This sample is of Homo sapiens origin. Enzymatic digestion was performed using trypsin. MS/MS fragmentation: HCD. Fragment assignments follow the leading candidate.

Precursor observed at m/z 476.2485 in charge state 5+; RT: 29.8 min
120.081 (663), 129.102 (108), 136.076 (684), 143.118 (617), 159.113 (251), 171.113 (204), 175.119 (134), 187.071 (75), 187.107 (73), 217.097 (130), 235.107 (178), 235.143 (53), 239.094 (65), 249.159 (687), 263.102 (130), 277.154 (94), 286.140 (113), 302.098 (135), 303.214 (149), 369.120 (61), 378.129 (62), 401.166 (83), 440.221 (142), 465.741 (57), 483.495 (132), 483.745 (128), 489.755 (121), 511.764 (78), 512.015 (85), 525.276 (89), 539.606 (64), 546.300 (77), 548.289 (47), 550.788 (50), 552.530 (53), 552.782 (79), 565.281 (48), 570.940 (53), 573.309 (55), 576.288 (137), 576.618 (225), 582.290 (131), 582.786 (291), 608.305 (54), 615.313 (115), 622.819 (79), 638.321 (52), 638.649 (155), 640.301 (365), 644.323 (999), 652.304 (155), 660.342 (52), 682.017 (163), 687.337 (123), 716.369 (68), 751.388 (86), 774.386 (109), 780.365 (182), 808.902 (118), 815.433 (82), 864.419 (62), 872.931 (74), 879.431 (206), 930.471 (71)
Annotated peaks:
y18+++: 644.323
internal-YI-CO: 249.159
imm. Y: 136.076
a2: 143.118
internal-SV-CO: 159.113
b2: 171.113
y19+++: 682.017
y2: 303.214
y1: 175.119
y16+++: 582.290
y13++: 687.337
y15++: 808.902
y17+++: 615.313
y7: 774.386
internal-YI: 277.154
y14++: 751.388
y12++: 622.819
y5: 546.300
internal-EG: 187.071
y16++: 872.931
internal-SV: 187.107
y9: 930.471
y15+++: 539.606
y16-NH3++: 864.419
y9++: 465.741
y6: 660.342
Top hit: AVYISVQDKEGEKGVNNGGEKR
Confidence: 0.99
Formula: C100H165N31O36; Monoisotopic mass: 2376.2034 Da; Mass error: +1.2 ppm; Matched intensity: 52%; Protein's organism: Homo sapiens; Precursor neutral mass: 2376.206 Da; Residues whose order the peaks leave open: A1-V2, G11-K13, G14-V15, G18-E20